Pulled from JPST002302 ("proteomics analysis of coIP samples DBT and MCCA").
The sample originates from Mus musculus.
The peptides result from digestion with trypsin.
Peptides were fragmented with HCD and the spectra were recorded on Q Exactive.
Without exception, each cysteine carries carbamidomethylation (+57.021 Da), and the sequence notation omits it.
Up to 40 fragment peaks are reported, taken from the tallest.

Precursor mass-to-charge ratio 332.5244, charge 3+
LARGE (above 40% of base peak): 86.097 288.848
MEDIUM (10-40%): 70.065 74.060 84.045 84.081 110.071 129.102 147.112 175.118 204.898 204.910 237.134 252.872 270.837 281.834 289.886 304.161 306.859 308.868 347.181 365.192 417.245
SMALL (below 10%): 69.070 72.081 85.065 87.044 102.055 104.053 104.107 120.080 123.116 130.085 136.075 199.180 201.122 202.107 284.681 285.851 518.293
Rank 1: HVQITIER [99%]
Elemental formula: C43H74N14O13 | Precursor mass error: -4.6 ppm | Backbone bonds with an ion: 6 of 7 | Observed mass: 994.551 Da | Stretches of unproven order: H1-V2
Peak assignments: y1 = 175.118, y2 = 304.161, y3 = 417.245, y4 = 518.293, b2 = 237.134, b3 = 365.192, b3-H2O = 347.181, imm(V) = 72.081, imm(T) = 74.060, imm(E-H2O) = 84.045, imm(L/I) = 86.097, imm(E) = 102.055, imm(H) = 110.071